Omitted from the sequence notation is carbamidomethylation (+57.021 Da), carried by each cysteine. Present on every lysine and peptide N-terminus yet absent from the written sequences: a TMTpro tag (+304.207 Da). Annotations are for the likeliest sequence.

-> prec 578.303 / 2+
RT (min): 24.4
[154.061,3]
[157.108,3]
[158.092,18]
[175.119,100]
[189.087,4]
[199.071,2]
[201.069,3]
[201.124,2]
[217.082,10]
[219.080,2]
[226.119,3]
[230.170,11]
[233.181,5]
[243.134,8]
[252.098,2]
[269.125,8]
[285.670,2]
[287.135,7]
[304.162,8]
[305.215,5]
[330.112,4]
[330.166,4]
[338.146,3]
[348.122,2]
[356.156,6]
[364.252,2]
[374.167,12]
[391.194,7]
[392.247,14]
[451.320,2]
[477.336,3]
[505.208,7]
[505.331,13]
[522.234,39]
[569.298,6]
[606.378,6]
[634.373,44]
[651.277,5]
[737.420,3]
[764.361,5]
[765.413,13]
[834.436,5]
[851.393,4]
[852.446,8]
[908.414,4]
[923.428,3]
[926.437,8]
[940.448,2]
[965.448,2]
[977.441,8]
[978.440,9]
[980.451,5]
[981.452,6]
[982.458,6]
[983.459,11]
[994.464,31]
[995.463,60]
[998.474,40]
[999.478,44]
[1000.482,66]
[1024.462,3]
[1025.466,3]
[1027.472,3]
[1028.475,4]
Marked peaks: 157.11 [y(1)-H2O], 158.09 [y(1)-NH3], 175.12 [y(1)], 189.09 [int SE-CO], 199.07 [int SE-H2O], 201.07 [int MS-H2O], 217.08 [int SE], 219.08 [int MS], 243.13 [int LE], 287.14 [y(2)-NH3], 304.16 [y(2)], 305.22 [intact tag], 330.11 [int EMS-H2O], 348.12 [int EMS], 364.25 [a(1)], 374.17 [y(3)-NH3], 391.19 [y(3)], 392.25 [b(1)], 477.34 [a(2)], 505.21 [y(4)-NH3], 505.33 [b(2)], 522.23 [y(4)], 569.30 [precursor-H2O++], 606.38 [a(3)], 634.37 [b(3)], 651.28 [y(5)], 737.42 [a(4)], 764.36 [y(6)], 765.41 [b(4)], 834.44 [b(5)-H2O], 852.45 [b(5)]
ID: SLEMSER
Confidence: 99%
PTMs: only the fixed ones
Formula: C41[13C]7H83N11[15N]2O17S
Calculated mass: 1154.5926 Da
Intensity explained: 49%
Backbone bonds with an ion: 6 of 6
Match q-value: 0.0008
Protein match: cAMP-dependent protein kinase type II-alpha regulatory subunit (Prkar2a, P12368)
Position in protein: 261-267
Protein's organism: Rattus norvegicus
Order taken from the database: none

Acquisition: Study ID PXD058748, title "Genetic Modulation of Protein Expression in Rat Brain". The material is from Rattus norvegicus. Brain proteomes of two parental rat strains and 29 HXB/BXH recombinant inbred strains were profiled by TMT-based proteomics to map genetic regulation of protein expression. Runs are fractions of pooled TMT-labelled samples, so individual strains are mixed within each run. The sample: material: whole brain. Protease: trypsin. Data were collected with HCD fragmentation on Orbitrap Fusion.